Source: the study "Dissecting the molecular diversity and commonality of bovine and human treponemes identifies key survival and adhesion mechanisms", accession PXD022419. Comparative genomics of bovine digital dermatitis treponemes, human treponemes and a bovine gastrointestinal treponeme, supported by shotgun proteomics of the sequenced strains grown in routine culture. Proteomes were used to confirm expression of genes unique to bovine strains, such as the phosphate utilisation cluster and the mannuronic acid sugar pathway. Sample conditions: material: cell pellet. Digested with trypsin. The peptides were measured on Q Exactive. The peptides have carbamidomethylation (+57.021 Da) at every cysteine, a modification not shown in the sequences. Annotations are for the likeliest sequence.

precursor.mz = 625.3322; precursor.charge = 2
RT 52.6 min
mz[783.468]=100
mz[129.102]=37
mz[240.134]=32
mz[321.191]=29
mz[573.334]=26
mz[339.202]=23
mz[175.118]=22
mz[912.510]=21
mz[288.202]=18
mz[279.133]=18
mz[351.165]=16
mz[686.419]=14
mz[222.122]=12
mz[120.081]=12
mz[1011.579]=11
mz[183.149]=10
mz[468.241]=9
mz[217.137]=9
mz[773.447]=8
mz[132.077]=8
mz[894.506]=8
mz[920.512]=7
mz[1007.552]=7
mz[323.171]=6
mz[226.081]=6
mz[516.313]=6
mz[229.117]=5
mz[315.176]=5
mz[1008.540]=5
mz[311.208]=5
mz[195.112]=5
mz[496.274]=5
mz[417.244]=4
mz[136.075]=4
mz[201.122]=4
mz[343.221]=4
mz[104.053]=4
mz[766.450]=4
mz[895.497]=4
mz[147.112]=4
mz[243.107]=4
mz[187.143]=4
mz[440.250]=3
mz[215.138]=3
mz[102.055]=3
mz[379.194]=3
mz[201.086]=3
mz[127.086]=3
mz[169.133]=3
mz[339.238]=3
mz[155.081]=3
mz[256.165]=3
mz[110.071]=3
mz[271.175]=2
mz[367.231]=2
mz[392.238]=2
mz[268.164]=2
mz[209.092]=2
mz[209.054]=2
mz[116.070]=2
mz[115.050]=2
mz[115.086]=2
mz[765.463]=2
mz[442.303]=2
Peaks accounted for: 175.12: y1 | 516.31: y4 | 686.42: y6 | 773.45: y7 | 920.51: y8 | 1007.55: y9 | 243.11: b2 | 226.08: b2-NH3 | 120.08: imm F
Likeliest peptide: NQSFSAVLIDR
Estimated confidence: 0.85
Other possibilities: another sequence or form [0.15]
Chemical formula: C54H88N16O18
Mass error: +2.9 ppm
Bonds covered: 6 of 10
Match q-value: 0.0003
Protein match: Bacterial surface antigen (D15) domain-containing protein (HMPREF9195_01958, A0AA87NLP9)
Position in protein: 390-400